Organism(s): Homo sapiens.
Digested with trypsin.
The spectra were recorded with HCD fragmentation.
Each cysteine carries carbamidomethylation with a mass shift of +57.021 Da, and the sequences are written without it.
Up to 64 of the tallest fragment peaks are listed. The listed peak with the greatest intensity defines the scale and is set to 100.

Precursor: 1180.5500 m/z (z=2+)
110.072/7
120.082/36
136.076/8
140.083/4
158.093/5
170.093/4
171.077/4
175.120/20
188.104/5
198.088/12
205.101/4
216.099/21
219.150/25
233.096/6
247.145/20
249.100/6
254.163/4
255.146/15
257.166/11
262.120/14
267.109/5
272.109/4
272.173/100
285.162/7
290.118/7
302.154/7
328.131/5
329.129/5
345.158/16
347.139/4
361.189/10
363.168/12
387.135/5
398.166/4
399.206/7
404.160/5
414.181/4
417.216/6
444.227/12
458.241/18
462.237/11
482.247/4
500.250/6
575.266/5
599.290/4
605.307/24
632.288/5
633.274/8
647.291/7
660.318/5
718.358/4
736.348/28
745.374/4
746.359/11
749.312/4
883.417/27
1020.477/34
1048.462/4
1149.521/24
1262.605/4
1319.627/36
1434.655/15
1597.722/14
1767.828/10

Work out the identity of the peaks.
- y1, 175.12
- y2, 272.17
- y4, 458.24
- y5, 605.31
- y6, 736.35
- y7, 883.42
- y8, 1020.48
- y9, 1149.52
- y10, 1262.61
- y11, 1319.63
- y11++, 660.32
- y12, 1434.66
- y13, 1597.72
- y15, 1767.83
- b2, 247.15
- b3, 361.19
- b4, 462.24
- y1-NH3, 158.09
- y2-H2O, 254.16
- y2-NH3, 255.15
- b4-H2O, 444.23
- b5-H2O, 575.27
- b6-H2O, 632.29
- b6-NH3, 633.27
- b7-H2O, 745.37
- b7-NH3, 746.36
- a2, 219.15
- internal NT-CO, 188.10
- internal NT-H2O, 198.09
- internal TM-CO, 205.10
- internal NT, 216.10
- internal TM, 233.10
- internal EH-H2O, 249.10
- internal FN, 262.12
- internal EH, 267.11
- internal TMG-H2O, 272.11
- internal TMG, 290.12
- internal MGL, 302.15
- internal NTM-H2O, 329.13
- internal FNT-H2O, 345.16
- internal NTM, 347.14
- internal FNT, 363.17
- internal NTMG, 404.16
- internal EHF, 414.18
- imm H, 110.07
- imm F, 120.08
- imm Y, 136.08

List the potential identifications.
VFNTMGLYDGIEHFMFGEPR
How sure: 0.99

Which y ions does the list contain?
y1, y2, y4, y5, y6, y7, y8, y9, y10, y11, y12, y13 and y15.